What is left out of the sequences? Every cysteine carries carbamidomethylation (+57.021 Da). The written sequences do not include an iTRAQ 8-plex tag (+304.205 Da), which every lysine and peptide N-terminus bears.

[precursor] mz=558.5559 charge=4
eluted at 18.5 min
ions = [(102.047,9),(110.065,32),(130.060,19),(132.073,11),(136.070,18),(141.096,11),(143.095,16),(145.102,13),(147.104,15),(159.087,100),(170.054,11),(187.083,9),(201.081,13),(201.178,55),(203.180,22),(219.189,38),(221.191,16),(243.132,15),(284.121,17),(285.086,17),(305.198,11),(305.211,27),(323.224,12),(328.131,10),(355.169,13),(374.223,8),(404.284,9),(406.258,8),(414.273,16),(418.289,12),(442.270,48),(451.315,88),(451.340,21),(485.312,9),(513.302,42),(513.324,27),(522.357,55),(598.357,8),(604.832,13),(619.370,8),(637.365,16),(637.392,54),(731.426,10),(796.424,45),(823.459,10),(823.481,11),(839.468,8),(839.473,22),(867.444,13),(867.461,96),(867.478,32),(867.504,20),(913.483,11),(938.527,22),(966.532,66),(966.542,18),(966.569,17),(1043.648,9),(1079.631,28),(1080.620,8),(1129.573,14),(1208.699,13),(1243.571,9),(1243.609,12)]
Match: HAPEGAVLEAEWN(deam)AK - 99%
Modifications: deamidation on N13 | Theoretical neutral mass: 2230.1844 Da | Matched intensity: 38% | Bond coverage: 10 of 14 | Protein: transketolase (Ahy_B09g099515, A0A444XUY6) | Taxon: Arachis hypogaea | Precursor neutral mass: 2230.194 Da | Residues the ladder does not order: P3-G5, A10-E11, W12-N13
Peak annotations:
mz,ion
305.211,tag ion
414.273,a1
442.270,b1
451.315,y1
485.312,a2
513.302,b2
522.357,y2
604.832,b9(2+)
619.370,y3-H2O
796.424,b5
823.459,y4
839.468,a6
867.461,b6
966.532,b7
1079.631,b8

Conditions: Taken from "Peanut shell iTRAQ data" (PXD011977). The sample analysed here came from Arachis hypogaea. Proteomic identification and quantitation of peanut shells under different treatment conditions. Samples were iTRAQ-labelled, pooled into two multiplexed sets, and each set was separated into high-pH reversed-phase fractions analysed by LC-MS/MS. Recorded for this sample: run type: fraction series; material: shell; extract: high-pH reversed-phase peptide fraction; itraq channels: mixed treatment conditions. Digestion: trypsin. The instrument used was TripleTOF 5600.